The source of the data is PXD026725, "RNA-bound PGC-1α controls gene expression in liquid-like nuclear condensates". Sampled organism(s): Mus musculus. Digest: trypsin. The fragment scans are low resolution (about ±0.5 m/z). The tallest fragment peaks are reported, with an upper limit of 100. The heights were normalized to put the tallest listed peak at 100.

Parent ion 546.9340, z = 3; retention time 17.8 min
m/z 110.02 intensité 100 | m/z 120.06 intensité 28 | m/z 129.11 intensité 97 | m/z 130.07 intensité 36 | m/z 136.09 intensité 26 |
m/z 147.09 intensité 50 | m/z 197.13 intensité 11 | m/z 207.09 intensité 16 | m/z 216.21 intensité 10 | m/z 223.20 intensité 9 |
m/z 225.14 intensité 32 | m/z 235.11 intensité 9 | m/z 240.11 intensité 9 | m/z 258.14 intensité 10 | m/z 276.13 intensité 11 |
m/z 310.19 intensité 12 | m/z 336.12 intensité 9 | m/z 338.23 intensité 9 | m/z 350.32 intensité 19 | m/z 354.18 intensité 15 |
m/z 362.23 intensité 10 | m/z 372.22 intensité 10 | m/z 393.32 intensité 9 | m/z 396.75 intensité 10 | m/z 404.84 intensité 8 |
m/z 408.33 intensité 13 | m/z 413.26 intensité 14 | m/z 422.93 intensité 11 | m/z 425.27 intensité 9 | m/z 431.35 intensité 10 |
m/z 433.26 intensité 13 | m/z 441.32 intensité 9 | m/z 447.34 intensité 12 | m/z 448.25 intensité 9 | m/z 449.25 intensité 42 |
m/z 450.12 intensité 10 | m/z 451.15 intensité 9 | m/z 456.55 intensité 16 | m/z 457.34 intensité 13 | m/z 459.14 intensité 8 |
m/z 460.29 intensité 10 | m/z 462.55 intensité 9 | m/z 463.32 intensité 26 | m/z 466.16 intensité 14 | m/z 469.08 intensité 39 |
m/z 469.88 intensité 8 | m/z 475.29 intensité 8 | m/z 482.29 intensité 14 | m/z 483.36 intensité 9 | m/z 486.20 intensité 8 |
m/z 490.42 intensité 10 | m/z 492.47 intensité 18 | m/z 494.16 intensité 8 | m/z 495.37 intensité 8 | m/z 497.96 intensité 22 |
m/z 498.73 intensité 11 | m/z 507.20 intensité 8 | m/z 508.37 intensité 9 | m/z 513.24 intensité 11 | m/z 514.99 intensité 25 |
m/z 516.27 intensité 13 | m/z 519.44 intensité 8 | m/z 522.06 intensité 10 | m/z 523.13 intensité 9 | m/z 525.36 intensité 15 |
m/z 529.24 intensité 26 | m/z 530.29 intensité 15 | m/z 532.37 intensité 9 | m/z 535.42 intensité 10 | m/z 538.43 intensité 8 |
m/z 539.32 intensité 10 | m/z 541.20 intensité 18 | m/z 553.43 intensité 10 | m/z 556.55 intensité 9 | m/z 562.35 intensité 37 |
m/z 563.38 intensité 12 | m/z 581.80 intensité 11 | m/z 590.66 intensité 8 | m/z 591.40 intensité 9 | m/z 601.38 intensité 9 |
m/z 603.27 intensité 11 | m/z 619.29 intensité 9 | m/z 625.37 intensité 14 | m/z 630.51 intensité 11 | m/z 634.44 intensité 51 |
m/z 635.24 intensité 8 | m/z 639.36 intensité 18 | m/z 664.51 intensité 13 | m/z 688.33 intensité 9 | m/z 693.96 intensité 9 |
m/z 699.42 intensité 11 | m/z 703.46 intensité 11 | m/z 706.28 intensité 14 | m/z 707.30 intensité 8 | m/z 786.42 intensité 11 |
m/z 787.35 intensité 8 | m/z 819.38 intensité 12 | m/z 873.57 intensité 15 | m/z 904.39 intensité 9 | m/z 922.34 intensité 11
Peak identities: 147.09 y1, 362.23 y3, 449.25 y4, 225.14 y4++, 562.35 y5, 699.42 y6, 786.42 y7, 873.57 y8, 634.44 y12++, 469.08 y13+++, 235.11 b2, 372.22 b3, 459.14 b4, 516.27 b5, 603.27 b6, 539.32 b10++, 639.36 b12++, 129.11 y1-H2O, 207.09 a2, 110.02 immonium H, 120.06 immonium F, 136.09 immonium Y, 450.12 y4 M+1, 563.38 y5 M+1
Leading candidate: FSHSGSYSSHISSKK
Certainty: secure
Error: +0.2 ppm | Matched intensity: 43% | Backbone bonds with an ion: 12 of 14 | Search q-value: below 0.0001